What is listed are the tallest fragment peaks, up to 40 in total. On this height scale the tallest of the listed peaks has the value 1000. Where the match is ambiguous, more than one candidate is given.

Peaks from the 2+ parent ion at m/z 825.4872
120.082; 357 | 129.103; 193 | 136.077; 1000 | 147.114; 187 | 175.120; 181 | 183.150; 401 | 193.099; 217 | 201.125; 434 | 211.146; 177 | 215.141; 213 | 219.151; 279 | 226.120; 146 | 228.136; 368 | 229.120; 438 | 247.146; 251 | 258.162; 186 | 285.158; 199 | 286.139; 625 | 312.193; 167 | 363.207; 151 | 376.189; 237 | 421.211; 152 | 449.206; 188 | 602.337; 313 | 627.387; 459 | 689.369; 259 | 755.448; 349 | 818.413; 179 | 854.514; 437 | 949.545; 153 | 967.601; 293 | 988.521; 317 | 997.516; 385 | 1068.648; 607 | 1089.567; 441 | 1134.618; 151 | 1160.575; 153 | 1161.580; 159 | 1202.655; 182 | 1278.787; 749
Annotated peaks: y1 at 175.120, b2 at 228.136, b3 at 285.158, internal PIT at 312.193, y5 at 627.387, y6 at 755.448, y7 at 854.514, y8 at 967.601, y9 at 1068.648, y11 at 1278.787
Peptide candidates:
- INGSPITLVQPEILR (99%)
Formula: C74H128N20O22
Precursor error: +5.2 ppm
Share of listed intensity explained: 31%
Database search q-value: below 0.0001
Protein match: Small ribosomal subunit protein uS9 (RPS16A, A0A1D8PCW6)
Location: 30-44
Protein's organism: Candida albicans
Probably co-isolated: DLGYLTGLESPQMVK/2 at m/z 825.93, with y1 at 147.114, b2 at 229.120, b4 at 449.206, y5 at 602.337, y6 at 689.369, y7 at 818.413, y9 at 988.521, y10 at 1089.567, y11 at 1202.655

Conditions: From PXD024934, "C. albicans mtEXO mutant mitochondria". Organism(s): Candida albicans. Experimental condition: material: isolated mitochondria; extract: FASP trypsin digest. Digestion was done with trypsin. Spectra were acquired by HCD fragmentation; the instrument was LTQ Orbitrap Elite.